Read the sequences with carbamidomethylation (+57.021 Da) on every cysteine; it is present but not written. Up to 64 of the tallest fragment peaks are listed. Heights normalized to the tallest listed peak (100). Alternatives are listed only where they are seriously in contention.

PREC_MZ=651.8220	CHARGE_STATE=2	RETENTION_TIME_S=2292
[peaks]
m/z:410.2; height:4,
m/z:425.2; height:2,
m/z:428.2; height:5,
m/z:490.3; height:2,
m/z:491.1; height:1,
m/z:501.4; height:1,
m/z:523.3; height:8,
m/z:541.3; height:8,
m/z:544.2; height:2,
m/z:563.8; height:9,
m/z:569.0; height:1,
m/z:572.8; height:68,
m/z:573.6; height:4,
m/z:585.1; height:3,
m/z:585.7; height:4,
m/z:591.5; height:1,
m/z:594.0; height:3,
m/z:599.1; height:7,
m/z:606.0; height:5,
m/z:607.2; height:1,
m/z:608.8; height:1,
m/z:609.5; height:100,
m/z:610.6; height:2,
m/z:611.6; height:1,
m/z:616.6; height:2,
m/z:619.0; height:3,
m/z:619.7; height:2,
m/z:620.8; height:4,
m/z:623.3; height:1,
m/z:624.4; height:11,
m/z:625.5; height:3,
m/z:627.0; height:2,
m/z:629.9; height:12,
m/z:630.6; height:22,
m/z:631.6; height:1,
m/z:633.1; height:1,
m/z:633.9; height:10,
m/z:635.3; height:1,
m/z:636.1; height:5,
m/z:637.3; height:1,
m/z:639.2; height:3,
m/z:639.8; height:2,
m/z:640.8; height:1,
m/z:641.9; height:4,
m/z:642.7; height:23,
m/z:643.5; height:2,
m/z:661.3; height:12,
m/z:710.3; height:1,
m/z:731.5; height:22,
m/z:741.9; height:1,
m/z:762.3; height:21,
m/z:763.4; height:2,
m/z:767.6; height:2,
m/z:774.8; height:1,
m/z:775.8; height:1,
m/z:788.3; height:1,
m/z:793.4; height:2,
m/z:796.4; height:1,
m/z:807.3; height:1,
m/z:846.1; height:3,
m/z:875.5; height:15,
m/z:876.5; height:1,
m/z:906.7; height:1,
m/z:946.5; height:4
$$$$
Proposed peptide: GTPTAITPEMER
Est. probability: 99%
Molecular formula: C54H91N15O20S; Calculated monoisotopic mass: 1301.6286 Da; Mass error: +0.7 ppm; Share of listed intensity explained: 43%; Cleavages seen: 5 of 11
Assignments: 661.3 y5, 762.3 y6, 875.5 y7, 946.5 y8, 572.8 y10^2+, 428.2 b5, 541.3 b6, 563.8 y10-H2O^2+, 410.2 b5-H2O, 523.3 b6-H2O, 624.4 b7-H2O, 642.7 parent-H2O^2+, 625.5 b7-H2O iso1, 763.4 y6 iso1, 876.5 y7 iso1

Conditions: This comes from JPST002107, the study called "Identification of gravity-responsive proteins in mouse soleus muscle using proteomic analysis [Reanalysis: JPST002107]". The biological material was derived from Mus musculus. Soleus muscle proteins, apparently split into soluble and insoluble fractions, tryptic digestion, LC-MS/MS data-dependent acquisition on LTQ Orbitrap Elite; Mascot search against UniProt, 1% FDR; label-free quantification in Progenesis. Sample details: strain: C57BL/6J; material: soleus muscle; treatment: hindlimb unloading. Cleavage enzyme: trypsin. What were the spectra measured on? LTQ Orbitrap Elite. Fragment m/z values are accurate only to about 0.5.